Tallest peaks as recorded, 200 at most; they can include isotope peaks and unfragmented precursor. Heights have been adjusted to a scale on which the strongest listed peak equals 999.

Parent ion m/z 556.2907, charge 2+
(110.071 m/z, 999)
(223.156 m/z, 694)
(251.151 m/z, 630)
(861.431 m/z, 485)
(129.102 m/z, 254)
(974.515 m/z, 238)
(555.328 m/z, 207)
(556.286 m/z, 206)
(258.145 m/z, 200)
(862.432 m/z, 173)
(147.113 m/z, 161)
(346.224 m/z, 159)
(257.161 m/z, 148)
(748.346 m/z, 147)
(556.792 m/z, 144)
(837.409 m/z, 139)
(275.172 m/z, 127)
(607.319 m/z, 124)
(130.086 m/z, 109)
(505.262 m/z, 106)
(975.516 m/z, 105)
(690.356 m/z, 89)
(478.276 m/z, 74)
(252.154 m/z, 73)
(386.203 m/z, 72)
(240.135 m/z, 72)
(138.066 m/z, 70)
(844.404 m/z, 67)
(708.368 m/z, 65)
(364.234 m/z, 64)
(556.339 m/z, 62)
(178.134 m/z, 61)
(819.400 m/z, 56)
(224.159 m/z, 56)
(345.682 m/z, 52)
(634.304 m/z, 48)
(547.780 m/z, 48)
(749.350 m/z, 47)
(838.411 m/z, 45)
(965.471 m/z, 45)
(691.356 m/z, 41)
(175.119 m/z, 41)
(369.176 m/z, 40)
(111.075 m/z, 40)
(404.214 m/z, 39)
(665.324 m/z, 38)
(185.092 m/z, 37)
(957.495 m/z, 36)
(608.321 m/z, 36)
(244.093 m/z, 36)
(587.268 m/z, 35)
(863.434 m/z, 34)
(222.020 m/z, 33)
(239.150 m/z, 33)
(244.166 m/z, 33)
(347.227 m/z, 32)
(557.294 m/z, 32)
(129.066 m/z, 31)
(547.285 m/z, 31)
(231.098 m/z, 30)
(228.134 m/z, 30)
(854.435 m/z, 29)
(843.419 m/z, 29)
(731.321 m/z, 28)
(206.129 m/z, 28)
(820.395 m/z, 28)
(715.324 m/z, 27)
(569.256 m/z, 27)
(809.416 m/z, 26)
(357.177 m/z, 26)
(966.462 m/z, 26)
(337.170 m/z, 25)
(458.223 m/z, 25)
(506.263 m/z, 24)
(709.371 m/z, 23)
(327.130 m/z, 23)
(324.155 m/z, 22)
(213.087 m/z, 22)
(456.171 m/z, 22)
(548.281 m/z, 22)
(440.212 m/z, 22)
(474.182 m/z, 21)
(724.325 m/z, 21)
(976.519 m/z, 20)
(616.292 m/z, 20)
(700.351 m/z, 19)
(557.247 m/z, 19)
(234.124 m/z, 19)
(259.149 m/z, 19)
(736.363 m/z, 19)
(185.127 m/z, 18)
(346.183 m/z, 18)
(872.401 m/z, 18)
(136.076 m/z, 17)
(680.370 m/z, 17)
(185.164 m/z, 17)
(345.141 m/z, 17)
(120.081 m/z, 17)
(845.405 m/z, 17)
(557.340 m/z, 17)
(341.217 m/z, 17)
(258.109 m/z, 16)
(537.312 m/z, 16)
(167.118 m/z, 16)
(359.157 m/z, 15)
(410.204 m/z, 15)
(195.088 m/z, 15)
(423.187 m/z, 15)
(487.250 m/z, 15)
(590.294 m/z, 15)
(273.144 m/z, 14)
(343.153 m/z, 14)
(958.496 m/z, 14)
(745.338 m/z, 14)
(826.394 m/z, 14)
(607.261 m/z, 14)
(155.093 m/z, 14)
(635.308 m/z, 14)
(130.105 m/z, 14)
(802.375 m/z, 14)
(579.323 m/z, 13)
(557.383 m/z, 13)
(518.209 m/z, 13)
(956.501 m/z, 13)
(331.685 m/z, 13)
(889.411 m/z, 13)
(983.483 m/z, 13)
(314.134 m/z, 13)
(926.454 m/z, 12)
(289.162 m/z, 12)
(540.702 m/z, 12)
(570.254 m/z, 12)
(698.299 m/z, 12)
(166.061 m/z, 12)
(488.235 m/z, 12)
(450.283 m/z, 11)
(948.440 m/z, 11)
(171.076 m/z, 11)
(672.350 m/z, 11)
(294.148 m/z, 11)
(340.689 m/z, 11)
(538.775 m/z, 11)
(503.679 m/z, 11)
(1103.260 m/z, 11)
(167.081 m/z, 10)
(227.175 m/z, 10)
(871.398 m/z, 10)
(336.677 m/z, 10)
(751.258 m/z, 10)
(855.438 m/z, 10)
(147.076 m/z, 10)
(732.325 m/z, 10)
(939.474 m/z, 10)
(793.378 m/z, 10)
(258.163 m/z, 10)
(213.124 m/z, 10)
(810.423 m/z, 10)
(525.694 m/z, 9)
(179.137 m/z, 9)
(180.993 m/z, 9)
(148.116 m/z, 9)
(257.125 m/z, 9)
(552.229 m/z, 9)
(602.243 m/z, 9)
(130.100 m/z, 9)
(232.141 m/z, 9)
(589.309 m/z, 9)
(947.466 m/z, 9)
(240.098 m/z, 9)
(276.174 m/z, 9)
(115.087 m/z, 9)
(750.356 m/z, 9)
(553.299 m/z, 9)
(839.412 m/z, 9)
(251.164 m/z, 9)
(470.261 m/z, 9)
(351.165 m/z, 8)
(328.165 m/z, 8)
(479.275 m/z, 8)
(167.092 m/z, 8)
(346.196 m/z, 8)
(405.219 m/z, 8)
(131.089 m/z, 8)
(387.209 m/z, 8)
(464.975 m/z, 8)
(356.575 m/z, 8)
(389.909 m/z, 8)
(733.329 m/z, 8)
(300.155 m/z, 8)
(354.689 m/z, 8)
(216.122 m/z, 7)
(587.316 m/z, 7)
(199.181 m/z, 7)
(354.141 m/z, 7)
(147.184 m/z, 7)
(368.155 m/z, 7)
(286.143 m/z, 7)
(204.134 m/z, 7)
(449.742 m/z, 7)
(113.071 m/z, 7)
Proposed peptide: HLLNETEQK, 99%
Precursor error: -0.1 ppm | Matched intensity: 75% | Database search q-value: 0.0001 | Protein match: Chromosome partition protein Smc (smc, A0A857DN89) | Precursor neutral mass: 1110.567 Da | Order not fixed by the main ion series: none
Assignments: 147.113 = y(1), 275.172 = y(2), 404.214 = y(3), 505.262 = y(4), 634.304 = y(5), 748.346 = y(6), 861.431 = y(7), 974.515 = y(8), 251.151 = b(2), 364.234 = b(3), 478.276 = b(4), 607.319 = b(5), 708.368 = b(6), 354.689 = b(6)++, 837.409 = b(7), 965.471 = b(8), 129.102 = y(1)-H2O, 130.086 = y(1)-NH3, 257.161 = y(2)-H2O, 258.145 = y(2)-NH3, 386.203 = y(3)-H2O, 487.250 = y(4)-H2O, 488.235 = y(4)-NH3, 616.292 = y(5)-H2O, 731.321 = y(6)-NH3, 843.419 = y(7)-H2O, 844.404 = y(7)-NH3, 956.501 = y(8)-H2O, 957.495 = y(8)-NH3, 346.224 = b(3)-H2O, 589.309 = b(5)-H2O, 590.294 = b(5)-NH3, 690.356 = b(6)-H2O, 345.682 = b(6)-H2O++, 819.400 = b(7)-H2O, 410.204 = b(7)-H2O++, 947.466 = b(8)-H2O, 948.440 = b(8)-NH3, 223.156 = a(2), 450.283 = a(4), 579.323 = a(5), 680.370 = a(6), 809.416 = a(7), 547.285 = precursor-H2O++, 547.780 = precursor-NH3++, 199.181 = int(LL-CO), 213.087 = int(ET-H2O), 227.175 = int(LL), 228.134 = int(LN), 231.098 = int(ET), 240.098 = int(EQ-H2O), 244.093 = int(NE), 258.109 = int(EQ), 327.130 = int(NET-H2O), 341.217 = int(LLN), 345.141 = int(NET), 357.177 = int(LNE), 359.157 = int(TEQ), 458.223 = int(LNET), 470.261 = int(LLNE), 474.182 = int(NETE), 110.071 = imm. H, 111.075 = imm. H 13C, 130.105 = y(1)-H2O 13C, 131.089 = y(1)-NH3 13C, 148.116 = y(1) 13C, 224.159 = a(2) 13C, 252.154 = b(2) 13C, 258.163 = y(2)-H2O 13C, 259.149 = y(2)-NH3 13C, 276.174 = y(2) 13C, 346.183 = b(6)-H2O++ 13C, 347.227 = b(3)-H2O 13C, 387.209 = y(3)-H2O 13C, 405.219 = y(3) 13C, 479.275 = b(4) 13C, 506.263 = y(4) 13C, 548.281 = precursor-NH3++ 13C, 608.321 = b(5) 13C, 635.308 = y(5) 13C, 691.356 = b(6)-H2O 13C, 709.371 = b(6) 13C, 732.325 = y(6)-NH3 13C, 733.329 = y(6)-NH3 13C2, 749.350 = y(6) 13C, 750.356 = y(6) 13C2, 810.423 = a(7) 13C, 838.411 = b(7) 13C, 839.412 = b(7) 13C2, 845.405 = y(7)-NH3 13C, 862.432 = y(7) 13C, 863.434 = y(7) 13C2, 958.496 = y(8)-NH3 13C, 975.516 = y(8) 13C, 976.519 = y(8) 13C2
Probably mixed in: AHHGDIGGSTAGSYNPK/3 at m/z 556.93, with 244.166 = y(2), 518.209 = b(5), 665.324 = y(6), 736.363 = y(7), 745.338 = b(8)

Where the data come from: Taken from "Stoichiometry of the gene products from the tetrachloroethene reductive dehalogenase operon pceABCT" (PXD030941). The sample is from Dehalobacter restrictus. Protein cleavage by trypsin. Spectra were acquired by HCD fragmentation; the instrument was Orbitrap Exploris 480.